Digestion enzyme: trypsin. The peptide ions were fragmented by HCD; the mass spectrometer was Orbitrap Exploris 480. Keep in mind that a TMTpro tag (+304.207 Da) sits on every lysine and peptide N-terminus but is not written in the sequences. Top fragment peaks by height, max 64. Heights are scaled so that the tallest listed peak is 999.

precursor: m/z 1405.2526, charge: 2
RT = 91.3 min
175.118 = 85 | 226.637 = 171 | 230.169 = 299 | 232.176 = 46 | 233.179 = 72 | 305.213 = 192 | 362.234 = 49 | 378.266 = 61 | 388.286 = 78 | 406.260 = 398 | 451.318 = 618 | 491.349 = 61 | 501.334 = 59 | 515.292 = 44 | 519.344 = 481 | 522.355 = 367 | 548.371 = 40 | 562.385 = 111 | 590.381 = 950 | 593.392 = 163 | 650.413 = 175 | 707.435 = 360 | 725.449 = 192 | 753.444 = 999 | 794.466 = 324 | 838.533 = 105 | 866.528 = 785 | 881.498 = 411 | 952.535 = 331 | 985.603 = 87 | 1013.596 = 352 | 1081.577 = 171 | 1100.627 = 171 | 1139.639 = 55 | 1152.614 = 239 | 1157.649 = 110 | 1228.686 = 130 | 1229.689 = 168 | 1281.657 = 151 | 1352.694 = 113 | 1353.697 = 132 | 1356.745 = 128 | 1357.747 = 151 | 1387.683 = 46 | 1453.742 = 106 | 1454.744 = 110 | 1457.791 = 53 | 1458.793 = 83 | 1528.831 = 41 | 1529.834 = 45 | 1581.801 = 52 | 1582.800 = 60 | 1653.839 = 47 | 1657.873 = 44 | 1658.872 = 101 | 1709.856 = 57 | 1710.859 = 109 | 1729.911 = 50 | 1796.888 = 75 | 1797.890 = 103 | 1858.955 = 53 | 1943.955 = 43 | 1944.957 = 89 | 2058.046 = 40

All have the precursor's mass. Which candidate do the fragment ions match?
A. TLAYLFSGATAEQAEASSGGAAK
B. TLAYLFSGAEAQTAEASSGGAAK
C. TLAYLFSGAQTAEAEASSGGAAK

C: TLAYLFSGAQTAEAEASSGGAAK. Number of matched b and y ions: 25 for A, 25 for B and 30 for C.

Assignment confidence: 0.90
Marked peaks:
753.444,b4
590.381,b3
866.528,b5
451.318,y1
519.344,b2
881.498,y7
406.260,b1
522.355,y2
707.435,y5
1013.596,b6
952.535,y8
794.466,y6
1152.614,y10
305.213,intact tag
725.449,a4
650.413,y4
1100.627,b7
1081.577,y9
1229.689,b9 iso1
593.392,y3
1357.747,b10 iso1
1281.657,y11
1353.697,y12 iso1
1228.686,b9
1356.745,b10
1352.694,y12
562.385,a3
1157.649,b8
1454.744,y13 iso1
1710.859,y16 iso1
1453.742,y13
838.533,a5
1797.890,y17 iso1
1944.957,y18 iso1
985.603,a6
1458.793,b11 iso1
1796.888,y17
491.349,a2
378.266,a1
1582.800,y14 iso1
501.334,b2-H2O
1709.856,y16
1139.639,b8-H2O
1457.791,b11
1581.801,y14
1529.834,b12 iso1
1657.873,b13
1943.955,y18
1528.831,b12